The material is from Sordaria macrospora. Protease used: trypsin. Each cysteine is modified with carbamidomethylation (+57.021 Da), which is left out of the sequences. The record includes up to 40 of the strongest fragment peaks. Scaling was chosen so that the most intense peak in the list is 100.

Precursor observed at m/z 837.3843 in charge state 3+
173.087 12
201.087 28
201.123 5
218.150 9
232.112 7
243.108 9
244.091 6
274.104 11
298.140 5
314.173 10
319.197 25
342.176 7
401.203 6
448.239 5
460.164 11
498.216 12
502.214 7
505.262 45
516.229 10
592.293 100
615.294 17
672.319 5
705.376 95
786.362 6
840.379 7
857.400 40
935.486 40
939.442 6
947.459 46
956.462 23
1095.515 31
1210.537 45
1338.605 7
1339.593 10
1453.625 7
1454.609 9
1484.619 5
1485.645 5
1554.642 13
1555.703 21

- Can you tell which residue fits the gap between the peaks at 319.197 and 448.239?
  The spacing comes out at 129.042. That corresponds to glutamate (E), residue mass 129.043.

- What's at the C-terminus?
  Lysine, symbol K.

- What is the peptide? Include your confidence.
  AEISDVGNAVTDGADCVMLSGETAK, 99%

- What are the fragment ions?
  592.293 [y(6)], 705.376 [y(7)], 505.262 [y(5)], 1210.537 [y(11)], 935.486 [y(9)], 857.400 [b(9)], 1095.515 [y(10)], 201.087 [b(2)], 319.197 [y(3)], 956.462 [b(10)], 615.294 [b(6)], 498.216 [b(5)-H2O], 274.104 [int TDG], 516.229 [b(5)], 314.173 [b(3)], 243.108 [int GNA], 218.150 [y(2)], 840.379 [b(9)-NH3], 1453.625 [y(14)], 342.176 [int VGNA], 1338.605 [y(13)], 401.203 [b(4)], 939.442 [b(10)-NH3], 786.362 [b(8)], 244.091 [int DGA], 672.319 [b(7)], 201.123 [y(2)-NH3], 448.239 [y(4)]

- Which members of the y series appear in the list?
  y2, y3, y4, y5, y6, y7, y9, y10, y11, y13 and y14.

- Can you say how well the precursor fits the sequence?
  Error in ppm: -0.1 (calculated m/z 837.3844).

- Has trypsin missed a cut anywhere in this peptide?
  Zero.